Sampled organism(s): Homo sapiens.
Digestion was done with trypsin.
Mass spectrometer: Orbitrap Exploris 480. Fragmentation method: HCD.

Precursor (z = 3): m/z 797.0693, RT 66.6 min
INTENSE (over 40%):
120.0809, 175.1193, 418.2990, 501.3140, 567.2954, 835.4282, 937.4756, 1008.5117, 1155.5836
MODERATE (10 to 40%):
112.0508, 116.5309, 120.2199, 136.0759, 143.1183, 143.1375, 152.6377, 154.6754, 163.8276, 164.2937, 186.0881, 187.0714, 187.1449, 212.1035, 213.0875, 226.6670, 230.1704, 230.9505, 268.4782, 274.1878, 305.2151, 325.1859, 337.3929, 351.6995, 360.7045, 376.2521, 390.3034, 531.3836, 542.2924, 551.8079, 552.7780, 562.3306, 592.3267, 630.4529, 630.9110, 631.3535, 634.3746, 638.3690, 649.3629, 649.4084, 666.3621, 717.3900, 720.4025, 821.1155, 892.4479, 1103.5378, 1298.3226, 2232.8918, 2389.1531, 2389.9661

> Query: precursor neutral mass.
Evaluating 3 × (m/z − 1.00728) gives 2388.186 Da.

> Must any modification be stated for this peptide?
Yes. Mods: a TMTpro tag on the N-terminus.

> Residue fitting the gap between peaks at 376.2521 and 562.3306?
The gap comes to 186.0785. The residue that fits is tryptophan (W), residue mass 186.0793.

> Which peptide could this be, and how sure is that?
(+304.21)-AWSADGQTLFAGYTDNLVR
Est. probability: 99%

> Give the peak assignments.
y(1) (175.1193), y(2) (274.1878), y(4) (501.3140), y(6) (717.3900), y(8) (937.4756), y(9) (1008.5117), y(10) (1155.5836), b(1) (376.2521), b(2) (562.3306), b(3) (649.3629), b(4) (720.4025), b(5) (835.4282), b(6) (892.4479), b(3)-H2O (631.3535), b(8)-H2O (1103.5378), internal GQ (186.0881), internal AD (187.0714), Imm-F (120.0809), Imm-Y (136.0759), cleaved tag (305.2151)

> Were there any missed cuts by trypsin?
Zero.

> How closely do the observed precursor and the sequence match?
Theoretical m/z = 797.0751, thus error = -7.3 ppm.